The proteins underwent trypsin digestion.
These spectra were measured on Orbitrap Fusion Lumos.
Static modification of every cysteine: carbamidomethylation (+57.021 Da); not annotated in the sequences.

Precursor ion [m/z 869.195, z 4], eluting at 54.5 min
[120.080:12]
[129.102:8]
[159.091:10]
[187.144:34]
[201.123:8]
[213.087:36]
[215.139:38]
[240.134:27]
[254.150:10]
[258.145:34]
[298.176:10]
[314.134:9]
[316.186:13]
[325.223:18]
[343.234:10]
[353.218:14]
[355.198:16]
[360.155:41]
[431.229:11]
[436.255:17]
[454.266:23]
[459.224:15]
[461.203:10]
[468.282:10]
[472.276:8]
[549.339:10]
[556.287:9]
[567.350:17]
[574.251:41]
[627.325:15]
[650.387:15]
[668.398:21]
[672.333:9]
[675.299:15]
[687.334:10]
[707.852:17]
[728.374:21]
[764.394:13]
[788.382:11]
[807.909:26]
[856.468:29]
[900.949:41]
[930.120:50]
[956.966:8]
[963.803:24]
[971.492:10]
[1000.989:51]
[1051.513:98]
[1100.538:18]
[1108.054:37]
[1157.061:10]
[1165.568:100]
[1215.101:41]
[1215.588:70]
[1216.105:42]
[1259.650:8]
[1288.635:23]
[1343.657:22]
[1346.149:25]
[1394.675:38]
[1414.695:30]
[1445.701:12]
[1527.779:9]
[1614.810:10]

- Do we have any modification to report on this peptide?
  No, none to report.

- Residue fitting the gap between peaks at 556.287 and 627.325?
  The match is alanine (A): gap 71.038, residue mass 71.037.

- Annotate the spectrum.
  556.287 = y4, 627.325 = y5 +A, 728.374 = y6 +T, 856.468 = y7 +K, 971.492 = y8 +D, 1100.538 = y9 +E, 1343.657 = y11 +KD, 672.333 = y11++, 1414.695 = y12 +A, 707.852 = y12++, 1527.779 = y13 +I, 764.394 = y13++, 1614.810 = y14 +S, 807.909 = y14++, 900.949 = y15++ +W, 1000.989 = y17++ +AE, 1051.513 = y18++ +T, 1108.054 = y19++ +I, 1165.568 = y20++ +D, 1215.101 = y21++ +V, 1288.635 = y22++ +F, 1346.149 = y23++ +D, 1394.675 = y24++ +P, 930.120 = y24+++, 963.803 = y25+++ +T, 258.145 = b3 +VGT, 472.276 = b5 +LT, 1259.650 = b12, 1157.061 = y20-NH3++, 240.134 = b3-H2O, 353.218 = b4-H2O, 454.266 = b5-H2O, 567.350 = b6-H2O, 668.398 = b7-H2O, 129.102 = a2, 187.144 = int(TL-CO), 201.123 = int(SI), 213.087 = int(PD), 215.139 = int(TL), 298.176 = int(TLT-H2O), 314.134 = int(TPD), 316.186 = int(TLT), 360.155 = int(PDF), 459.224 = int(PDFV), 461.203 = int(TPDF), 574.251 = int(PDFVD), 687.334 = int(PDFVDI), 120.080 = imm F, 159.091 = imm W

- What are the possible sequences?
  VGTLTLTPDFVDITAEWSIAKDEDKTAAFYR, probability 0.99

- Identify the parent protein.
  Peptidase (CLI71_03815, A0A2A6EGU5), residues 550 to 580 (shared; other genes: 12).

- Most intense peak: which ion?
  Peak at m/z 1165.568, assigned y20++: the last 20 residues (DITAEWSIAKDEDKTAAFYR), charge 2+.